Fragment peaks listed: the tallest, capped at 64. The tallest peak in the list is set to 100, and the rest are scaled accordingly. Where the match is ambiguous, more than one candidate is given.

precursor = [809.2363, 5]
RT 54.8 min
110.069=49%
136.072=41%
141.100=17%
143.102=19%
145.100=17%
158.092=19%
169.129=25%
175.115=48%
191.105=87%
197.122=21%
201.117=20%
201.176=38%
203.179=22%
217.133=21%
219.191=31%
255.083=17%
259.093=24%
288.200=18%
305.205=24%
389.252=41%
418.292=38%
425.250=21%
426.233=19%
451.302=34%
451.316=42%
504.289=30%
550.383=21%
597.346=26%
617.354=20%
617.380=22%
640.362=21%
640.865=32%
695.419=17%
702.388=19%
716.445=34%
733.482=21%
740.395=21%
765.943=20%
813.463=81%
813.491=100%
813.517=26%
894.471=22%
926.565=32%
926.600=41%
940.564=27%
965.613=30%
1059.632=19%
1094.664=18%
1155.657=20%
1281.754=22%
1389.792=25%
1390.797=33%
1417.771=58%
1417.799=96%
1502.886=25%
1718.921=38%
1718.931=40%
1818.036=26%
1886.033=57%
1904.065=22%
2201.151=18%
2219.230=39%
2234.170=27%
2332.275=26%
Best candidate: (itraq8)-LK(itraq8)DEEGHLMGVSISNLLIANSGNDLPVIDLTR (99%)
Elemental formula: C162[13C]14H297N47[15N]2O56S; Error: -14.3 ppm; Share of listed intensity explained: 38%; Observed mass: 4041.145 Da; Order not fixed by the main ion series: K2-D3, E5-G6, M9-G10, S12-S14, L17-G22, N23-D24, P26-V27, I28-D29, L30-R32
Fragment matches:
110.069=49% = Imm-H
136.072=41% = none
141.100=17% = none
143.102=19% = none
145.100=17% = none
158.092=19% = y1-NH3
169.129=25% = none
175.115=48% = none
191.105=87% = none
197.122=21% = none
201.117=20% = none
201.176=38% = none
203.179=22% = none
217.133=21% = none
219.191=31% = none
255.083=17% = none
259.093=24% = none
288.200=18% = none
305.205=24% = none
389.252=41% = y3
418.292=38% = b1
425.250=21% = none
426.233=19% = none
451.302=34% = none
451.316=42% = none
504.289=30% = none
550.383=21% = none
597.346=26% = none
617.354=20% = y5
617.380=22% = none
640.362=21% = none
640.865=32% = b6 2+
695.419=17% = none
702.388=19% = b14 3+
716.445=34% = none
733.482=21% = none
740.395=21% = b15 3+
765.943=20% = b8 2+
813.463=81% = none
813.491=100% = y7
813.517=26% = none
894.471=22% = none
926.565=32% = y8
926.600=41% = none
940.564=27% = none
965.613=30% = b3
1059.632=19% = none
1094.664=18% = b4
1155.657=20% = y10
1281.754=22% = none
1389.792=25% = a7
1390.797=33% = a7 isotope
1417.771=58% = none
1417.799=96% = b7
1502.886=25% = none
1718.921=38% = none
1718.931=40% = b10
1818.036=26% = b11
1886.033=57% = none
1904.065=22% = none
2201.151=18% = b15-H2O
2219.230=39% = b15
2234.170=27% = none
2332.275=26% = b16

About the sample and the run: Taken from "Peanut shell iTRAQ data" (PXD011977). The origin of the sample is Arachis hypogaea. Conditions of this sample: run type: fraction series; material: shell; extract: high-pH reversed-phase peptide fraction; itraq channels: mixed treatment conditions. The digestion used trypsin. Run on TripleTOF 5600.